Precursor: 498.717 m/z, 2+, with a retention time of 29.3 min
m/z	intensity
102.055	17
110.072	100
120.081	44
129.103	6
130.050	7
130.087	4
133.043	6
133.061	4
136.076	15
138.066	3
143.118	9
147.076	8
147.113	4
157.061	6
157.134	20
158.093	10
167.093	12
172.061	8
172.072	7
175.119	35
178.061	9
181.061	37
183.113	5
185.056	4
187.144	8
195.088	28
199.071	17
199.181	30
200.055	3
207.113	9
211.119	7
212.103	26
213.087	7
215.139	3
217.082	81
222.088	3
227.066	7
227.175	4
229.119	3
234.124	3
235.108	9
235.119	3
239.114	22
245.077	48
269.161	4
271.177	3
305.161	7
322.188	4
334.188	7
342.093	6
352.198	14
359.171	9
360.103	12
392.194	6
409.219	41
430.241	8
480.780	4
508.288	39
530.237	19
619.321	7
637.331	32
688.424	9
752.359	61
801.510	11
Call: DEDEVSFR [0.99]
Molecular formula: C41H61N11O18
Source protein: Nebulette (NEBL, O76041)
Organism: Homo sapiens
Residues the ladder does not order: D1-E2
Annotated peaks:
102.055	17	immonium E
110.072	100	?
120.081	44	immonium F
129.103	6	?
130.050	7	?
130.087	4	?
133.043	6	?
133.061	4	?
136.076	15	?
138.066	3	?
143.118	9	?
147.076	8	?
147.113	4	?
157.061	6	?
157.134	20	?
158.093	10	y1-NH3
167.093	12	?
172.061	8	?
172.072	7	?
175.119	35	y1
178.061	9	?
181.061	37	?
183.113	5	?
185.056	4	?
187.144	8	?
195.088	28	?
199.071	17	?
199.181	30	?
200.055	3	?
207.113	9	SF-CO internal
211.119	7	?
212.103	26	?
213.087	7	?
215.139	3	?
217.082	81	a2
222.088	3	?
227.066	7	b2-H2O
227.175	4	?
229.119	3	EV internal
234.124	3	?
235.108	9	SF internal
235.119	3	?
239.114	22	?
245.077	48	b2
269.161	4	?
271.177	3	?
305.161	7	y2-NH3
322.188	4	y2
334.188	7	?
342.093	6	b3-H2O
352.198	14	?
359.171	9	?
360.103	12	b3
392.194	6	y3-NH3
409.219	41	y3
430.241	8	?
480.780	4	?
508.288	39	y4
530.237	19	?
619.321	7	y5-H2O
637.331	32	y5
688.424	9	?
752.359	61	y6
801.510	11	?

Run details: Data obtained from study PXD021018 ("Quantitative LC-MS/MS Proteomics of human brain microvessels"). Derived from Homo sapiens. Label-free quantitative proteomics of microvessels isolated from human brain samples to measure drug-metabolizing enzymes, transporters and other proteins for use in physiologically based pharmacokinetic models. The samples are individual donor brains. Sample conditions: material: brain microvessels; extract: tryptic peptides (FASP). The proteins underwent trypsin digestion. Run on Q Exactive HF, fragmented with HCD.